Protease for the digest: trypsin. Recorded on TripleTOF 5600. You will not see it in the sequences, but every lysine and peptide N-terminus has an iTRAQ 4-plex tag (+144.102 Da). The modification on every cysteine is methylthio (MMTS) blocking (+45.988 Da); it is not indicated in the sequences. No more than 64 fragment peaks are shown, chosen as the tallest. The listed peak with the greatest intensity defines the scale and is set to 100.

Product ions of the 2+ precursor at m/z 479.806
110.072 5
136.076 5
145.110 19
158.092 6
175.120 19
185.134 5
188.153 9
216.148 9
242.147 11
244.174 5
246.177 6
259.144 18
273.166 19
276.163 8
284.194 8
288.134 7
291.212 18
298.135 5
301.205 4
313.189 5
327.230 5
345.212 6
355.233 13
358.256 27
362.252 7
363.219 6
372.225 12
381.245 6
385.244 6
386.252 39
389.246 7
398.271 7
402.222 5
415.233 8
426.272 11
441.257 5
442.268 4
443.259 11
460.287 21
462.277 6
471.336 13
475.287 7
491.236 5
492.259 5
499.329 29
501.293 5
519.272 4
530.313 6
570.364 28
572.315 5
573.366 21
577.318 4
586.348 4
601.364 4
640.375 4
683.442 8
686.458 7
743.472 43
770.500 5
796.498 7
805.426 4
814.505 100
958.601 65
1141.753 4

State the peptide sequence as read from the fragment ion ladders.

The precursor has m/z 479.806 and charge 2+, which gives a neutral mass of 957.597 Da.

y series | from C-terminus | start H2O + H+ (19.018):
y1 175.120: +156.102 = R
y2 276.163: +101.043 = T
y3 389.246: +113.083 = L/I
y4 460.287: +71.041 = A
y5 573.366: +113.079 = L/I
y6 686.458: +113.092 = L/I
y7 743.472: +57.014 = G
From the last y ion to the intact peptide (MH+): 215.13 = A with the terminal +144.10

For the b series, read from the N-terminus and start from a proton (1.007):
b1 216.148: +215.141 = A with the terminal +144.10
b2 273.166: +57.018 = G
b3 386.252: +113.086 = L/I
b4 499.329: +113.077 = L/I
b5 570.364: +71.035 = A
b6 683.442: +113.078 = L/I
From the final b ion to the whole peptide (MH+ minus water): 257.15 = possibly R + T

Peptide: AGLLALTR | calculated mass: 957.609 Da. The mass differences alone cannot distinguish L from I.

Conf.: confident, 99%
Peak assignments: {"158.09": "y1-NH3", "175.12": "y1", "188.15": "a1", "216.15": "b1", "259.14": "y2-NH3", "273.17": "b2", "276.16": "y2", "284.19": "internal-GLL", "355.23": "internal-GLLA", "358.26": "a3", "372.23": "y3-NH3", "386.25": "b3", "389.25": "y3", "442.27": "y4-H2O", "443.26": "y4-NH3", "460.29": "y4", "471.34": "a4", "499.33": "b4", "570.36": "b5", "573.37": "y5", "683.44": "b6", "686.46": "y6", "743.47": "y7"}